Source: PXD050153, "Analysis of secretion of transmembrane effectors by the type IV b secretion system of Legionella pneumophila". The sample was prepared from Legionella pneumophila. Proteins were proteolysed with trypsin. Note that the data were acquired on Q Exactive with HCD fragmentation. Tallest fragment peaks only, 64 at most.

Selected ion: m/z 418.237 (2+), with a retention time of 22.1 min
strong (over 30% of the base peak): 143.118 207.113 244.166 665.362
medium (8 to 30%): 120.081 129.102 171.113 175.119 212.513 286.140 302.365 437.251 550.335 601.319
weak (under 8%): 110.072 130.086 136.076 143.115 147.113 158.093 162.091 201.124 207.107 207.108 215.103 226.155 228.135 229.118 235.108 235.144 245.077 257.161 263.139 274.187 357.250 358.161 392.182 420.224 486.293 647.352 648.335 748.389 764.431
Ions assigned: 136.076 (Y immonium), 143.118 (a2), 158.093 (y1-NH3), 171.113 (b2), 175.119 (y1), 201.124 (int DI-CO), 215.103 (int VD), 229.118 (int DI), 235.144 (int YV-CO), 257.161 (y2-NH3), 263.139 (int YV), 274.187 (y2), 286.140 (b3), 392.182 (int DIY), 420.224 (y3-NH3), 437.251 (y3), 550.335 (y4), 647.352 (y5-H2O), 648.335 (y5-NH3), 665.362 (y5), 764.431 (y6)
Proposed peptide: AVDIYVR
Assignment confidence: almost certain
PTMs: none
Share of listed intensity explained: 64%
Protein match: Small ribosomal subunit protein uS2 (rpsB, Q5ZUS8)
Protein positions: 209-215
Species: Legionella pneumophila
Measured neutral mass: 834.459 Da